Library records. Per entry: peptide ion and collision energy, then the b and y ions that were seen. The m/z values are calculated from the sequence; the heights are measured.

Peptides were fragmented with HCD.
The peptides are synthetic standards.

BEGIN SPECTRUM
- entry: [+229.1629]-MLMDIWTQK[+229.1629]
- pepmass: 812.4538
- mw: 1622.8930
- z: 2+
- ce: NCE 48
ProductMz|Height|ion
361.211|100|b1
376.276|29|y1
474.295|35|b2
504.334|11|y2
720.362|86|b4
791.461|5|y4
833.446|7|b5
904.545|2|y5
1019.526|2|b6
END SPECTRUM

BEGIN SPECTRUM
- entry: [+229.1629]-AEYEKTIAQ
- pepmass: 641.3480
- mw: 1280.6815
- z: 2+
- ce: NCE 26
ProductMz|Height|ion
147.076|23|y1
218.114|49|y2
331.198|10|y3
432.245|15|y4
476.253|56|b6^2
532.795|74|b7^2
568.313|100|b8^2
722.356|34|b4
850.451|63|b5
951.498|54|b6
1064.583|70|b7
1135.620|34|b8
END SPECTRUM

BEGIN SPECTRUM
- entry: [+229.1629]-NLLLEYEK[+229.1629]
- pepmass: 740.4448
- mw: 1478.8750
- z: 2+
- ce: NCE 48
ProductMz|Height|ion
344.213|100|b1
376.276|7|y1
457.297|38|b2
505.318|3|y2
570.381|17|b3
668.382|2|y3
683.465|3|b4
812.508|1|b5
END SPECTRUM

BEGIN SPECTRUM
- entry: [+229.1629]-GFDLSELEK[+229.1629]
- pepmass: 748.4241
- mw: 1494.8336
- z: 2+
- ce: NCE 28
ProductMz|Height|ion
287.192|10|b1
376.276|43|y1
434.260|11|b2
505.318|15|y2
549.287|100|b3
618.402|24|y3
662.371|17|b4
749.403|49|b5
834.477|21|y5
878.446|19|b6
947.561|64|y6
991.530|8|b7
1062.588|8|y7
1120.572|18|b8
1209.656|3|y8
END SPECTRUM

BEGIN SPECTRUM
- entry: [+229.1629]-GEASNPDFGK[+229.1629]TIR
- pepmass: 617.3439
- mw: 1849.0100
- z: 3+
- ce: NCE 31
ProductMz|Height|ion
175.119|12|y1
287.192|1|b1
288.203|1|y2
389.251|1|y3
402.269|1|y5^2
416.234|4|b2
475.803|100|y6^2
487.271|3|b3
574.303|5|b4
581.843|7|y8^2
638.864|1|y9^2
682.380|2|y10^2
688.346|15|b5
717.899|5|y11^2
731.391|3|b10^2
781.914|7|b11^2
782.420|5|y12^2
838.456|11|b12^2
900.426|36|b7
950.598|2|y6
1162.678|2|y8
END SPECTRUM